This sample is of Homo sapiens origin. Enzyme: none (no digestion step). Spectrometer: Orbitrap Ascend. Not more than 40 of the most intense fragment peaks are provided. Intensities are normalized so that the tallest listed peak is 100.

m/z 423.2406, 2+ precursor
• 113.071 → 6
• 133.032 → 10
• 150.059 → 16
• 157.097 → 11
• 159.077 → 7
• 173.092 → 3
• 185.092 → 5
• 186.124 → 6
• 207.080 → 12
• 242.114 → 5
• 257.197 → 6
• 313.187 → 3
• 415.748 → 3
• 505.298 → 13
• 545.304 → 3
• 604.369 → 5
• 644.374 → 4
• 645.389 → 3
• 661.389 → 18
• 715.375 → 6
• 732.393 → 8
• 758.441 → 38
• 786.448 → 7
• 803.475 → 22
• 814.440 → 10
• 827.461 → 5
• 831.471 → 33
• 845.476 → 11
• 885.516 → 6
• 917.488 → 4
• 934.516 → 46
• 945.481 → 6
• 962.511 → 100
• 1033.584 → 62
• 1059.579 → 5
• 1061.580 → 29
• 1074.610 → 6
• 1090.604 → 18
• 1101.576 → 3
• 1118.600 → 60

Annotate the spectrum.
y5+	505.30
y6+	604.37
y7+	661.39
y8+	758.44
b2+	185.09
b3+	242.11
a2+	157.10
p+	845.48

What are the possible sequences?
  SPGVGKTSL, secure, 99%
Probably co-isolated: RPRHQGVMVGM (3+), giving y1+ 150.06, y2+ 207.08, b7+ 831.47, b8+ 962.51, b9+ 1061.58, b10+ 1118.60